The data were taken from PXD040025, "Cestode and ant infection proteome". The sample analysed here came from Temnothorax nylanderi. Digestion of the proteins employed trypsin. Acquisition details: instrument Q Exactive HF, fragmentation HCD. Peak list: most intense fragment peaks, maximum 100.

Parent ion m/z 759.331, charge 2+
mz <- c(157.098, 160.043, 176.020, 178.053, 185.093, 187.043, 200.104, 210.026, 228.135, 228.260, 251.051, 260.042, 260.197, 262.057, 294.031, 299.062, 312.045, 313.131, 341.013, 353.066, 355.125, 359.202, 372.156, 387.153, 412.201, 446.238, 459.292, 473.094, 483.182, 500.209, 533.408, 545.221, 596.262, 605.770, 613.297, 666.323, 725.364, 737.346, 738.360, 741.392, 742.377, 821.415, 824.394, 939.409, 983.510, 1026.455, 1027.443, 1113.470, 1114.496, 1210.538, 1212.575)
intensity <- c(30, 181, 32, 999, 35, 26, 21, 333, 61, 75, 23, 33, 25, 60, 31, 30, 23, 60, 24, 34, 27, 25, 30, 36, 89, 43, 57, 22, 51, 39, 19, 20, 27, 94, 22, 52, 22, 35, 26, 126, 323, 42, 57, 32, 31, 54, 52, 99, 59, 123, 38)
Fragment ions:
| m/z | ion |
|---|---|
| 1210.538 | y12 |
| 1113.470 | y11 |
| 605.770 | y12^2+ |
| 824.394 | y8 |
| 1026.455 | y10 |
| 666.323 | y6 |
| 446.238 | y4 |
| 737.346 | y7 |
| 939.409 | y9 |
| 359.202 | y3 |
Rank 1: SGYPSSDSAGYSPSR (confident)
Modifications: none
Chemical formula: C63H92N18O26
Cleavages seen: 9 of 14
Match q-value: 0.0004
Precursor neutral mass: 1516.647 Da